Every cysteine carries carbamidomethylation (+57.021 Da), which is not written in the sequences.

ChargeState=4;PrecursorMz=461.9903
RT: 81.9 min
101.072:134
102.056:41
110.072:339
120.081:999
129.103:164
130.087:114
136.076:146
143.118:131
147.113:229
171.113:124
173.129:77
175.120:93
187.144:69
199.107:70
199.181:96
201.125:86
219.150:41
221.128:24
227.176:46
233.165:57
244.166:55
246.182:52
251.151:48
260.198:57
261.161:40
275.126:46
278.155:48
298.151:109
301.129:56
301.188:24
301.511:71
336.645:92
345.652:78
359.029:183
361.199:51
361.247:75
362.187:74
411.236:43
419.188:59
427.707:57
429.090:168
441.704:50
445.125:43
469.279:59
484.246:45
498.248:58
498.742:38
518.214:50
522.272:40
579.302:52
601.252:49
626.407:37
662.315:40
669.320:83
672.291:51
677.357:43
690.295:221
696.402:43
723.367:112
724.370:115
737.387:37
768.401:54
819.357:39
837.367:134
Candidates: {"LNEHNHHLINDFTIK": "good"}
Modified residues: none
Explained intensity: 38%
Bond coverage: 7 of 14
Peptide ends: one end was not made by the enzyme
Residues whose order the peaks leave open: L1-H7, N10-D11
Peak assignments:
* 147.113 = y1 +K
* 260.198 = y2 +I
* 361.247 = y3 +T
* 737.387 = y6 +NDF
* 441.704 = b7^2
* 498.248 = b8^2 +L
* 669.320 = b11^2 +IND
* 129.103 = y1-H2O
* 130.087 = y1-NH3
* 518.214 = internal-EHNH
* 102.056 = E immonium
* 110.072 = H immonium
* 120.081 = F immonium

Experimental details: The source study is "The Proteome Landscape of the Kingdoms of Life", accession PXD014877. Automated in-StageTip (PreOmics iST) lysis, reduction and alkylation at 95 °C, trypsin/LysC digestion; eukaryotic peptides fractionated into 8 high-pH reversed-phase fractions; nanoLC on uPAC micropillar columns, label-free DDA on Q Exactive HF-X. Proteins were digested with trypsin. The peptide ions were fragmented by HCD.